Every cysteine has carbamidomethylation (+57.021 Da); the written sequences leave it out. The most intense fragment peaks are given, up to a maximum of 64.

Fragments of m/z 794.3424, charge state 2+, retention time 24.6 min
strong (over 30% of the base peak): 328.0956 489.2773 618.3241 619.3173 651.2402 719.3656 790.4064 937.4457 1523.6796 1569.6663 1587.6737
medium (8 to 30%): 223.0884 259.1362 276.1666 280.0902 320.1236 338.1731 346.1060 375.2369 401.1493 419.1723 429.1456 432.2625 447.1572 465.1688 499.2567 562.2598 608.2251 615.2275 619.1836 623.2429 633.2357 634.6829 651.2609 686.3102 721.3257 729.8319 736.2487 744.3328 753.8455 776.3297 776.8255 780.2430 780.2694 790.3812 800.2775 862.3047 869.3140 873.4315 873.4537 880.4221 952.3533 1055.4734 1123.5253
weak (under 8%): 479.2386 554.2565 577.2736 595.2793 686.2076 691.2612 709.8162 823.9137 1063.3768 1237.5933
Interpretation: ESM[Oxidation]TWM[Oxidation]ATEGGVTR [0.99]
Modified residues: oxidation on M3 and oxidation on M6
Calculated monoisotopic mass: 1586.6705 Da
Explained intensity: 45%
Backbone bonds with an ion: 11 of 13
Taxon: Caulobacter vibrioides
Measured neutral mass: 1586.670 Da
Order not shown by the fragments: M3-T4, T13-R14
Assignments: 259.1362 y2-NH3+; 276.1666 y2+; 346.1060 b3-H2O+; 375.2369 y3+; 432.2625 y4+; 447.1572 b4-H2O+; 465.1688 b4+; 489.2773 y5+; 562.2598 y10++; 618.3241 y6+; 633.2357 b5-H2O+; 651.2402 b5+; 686.3102 y12++; 719.3656 y7+; 729.8319 y13++; 780.2694 b6-H2O+; 790.4064 y8+; 869.3140 b7+; 937.4457 y9+; 952.3533 b8-H2O+; 1123.5253 y10+

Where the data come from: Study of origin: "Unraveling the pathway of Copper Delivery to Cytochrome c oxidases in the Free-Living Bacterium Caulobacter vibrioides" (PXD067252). Material from Caulobacter vibrioides NA1000 was analysed. Sample conditions: strain: NA1000; material: whole cells. Proteolysis: trypsin. What were the spectra measured on? timsTOF Pro.